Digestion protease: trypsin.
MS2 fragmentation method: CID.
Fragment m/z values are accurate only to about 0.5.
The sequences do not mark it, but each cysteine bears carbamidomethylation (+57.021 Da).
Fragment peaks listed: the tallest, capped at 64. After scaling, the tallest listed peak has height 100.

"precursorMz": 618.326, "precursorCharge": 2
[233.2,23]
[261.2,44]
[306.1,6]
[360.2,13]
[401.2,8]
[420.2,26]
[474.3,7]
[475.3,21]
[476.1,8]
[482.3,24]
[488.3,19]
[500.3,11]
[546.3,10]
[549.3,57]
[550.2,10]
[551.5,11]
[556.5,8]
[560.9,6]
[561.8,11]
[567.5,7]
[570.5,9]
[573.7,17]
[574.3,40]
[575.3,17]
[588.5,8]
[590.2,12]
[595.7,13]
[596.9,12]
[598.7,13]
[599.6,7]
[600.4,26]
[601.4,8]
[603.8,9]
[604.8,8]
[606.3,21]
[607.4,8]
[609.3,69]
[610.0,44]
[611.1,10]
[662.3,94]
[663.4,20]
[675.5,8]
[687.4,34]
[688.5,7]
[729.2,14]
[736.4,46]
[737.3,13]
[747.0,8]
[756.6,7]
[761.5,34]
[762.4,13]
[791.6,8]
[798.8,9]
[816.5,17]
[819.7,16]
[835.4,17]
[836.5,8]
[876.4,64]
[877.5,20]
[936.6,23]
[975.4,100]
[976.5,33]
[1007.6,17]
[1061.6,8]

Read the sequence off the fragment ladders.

Precursor neutral mass is 1234.637 Da (m/z 618.326, charge state 2+).

Start at 19.018 (water plus a proton) and follow the y series from the C-terminus:
y2 306.1: +287.1 = a gap (could be M + R, or T + W, in either order)
y3 420.2: +114.1 = N
y4 549.3: +129.1 = E
y5 662.3: +113.0 = L/I
y6 761.5: +99.2 = V
y7 876.4: +114.9 = D
y8 975.4: +99.0 = V
Taking the last y ion from MH+ leaves 260.2 = a gap (could be E + M, or F + L/I, or L/I + M(+15.99), or P + Y, in either order)

b series, read from the N-terminus, starting from a proton (1.007):
b2 261.2: +260.2 = a gap (could be E + M, or F + L/I, or L/I + M(+15.99), or P + Y, in either order)
b3 360.2: +99.0 = V
b4 475.3: +115.1 = D
b5 574.3: +99.0 = V
b6 687.4: +113.1 = L/I
b7 816.5: +129.1 = E
b9 1061.6: +245.1 = a gap (could be M + N, in either order)
From the last b ion up to MH+ less water: 156.0 = R

Across the two ladders, b 1061.6 to the complement of y 306.1: 131.0 = M

Combined: [gap 260.2]VDVLENMR. These steps give only the mass of each gap. Read L as L or I.

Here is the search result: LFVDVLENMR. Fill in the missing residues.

- LF: calculated 260.152, observed 260.2
Its calculated mass is 1234.638 Da, and the precursor gives 1234.637.

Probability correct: 99%
Peak labels: 233.2: a2, 261.2: b2, 306.1: y2, 360.2: b3, 420.2: y3, 475.3: b4, 476.1: b4 iso1, 488.3: y8++, 546.3: a5, 549.3: y4, 550.2: y4 iso1, 561.8: y9++, 574.3: b5, 575.3: b5 iso1, 609.3: precursor-H2O++, 662.3: y5, 663.4: y5 iso1, 687.4: b6, 688.5: b6 iso1, 761.5: y6, 762.4: y6 iso1, 816.5: b7, 876.4: y7, 877.5: y7 iso1, 975.4: y8, 976.5: y8 iso1, 1061.6: b9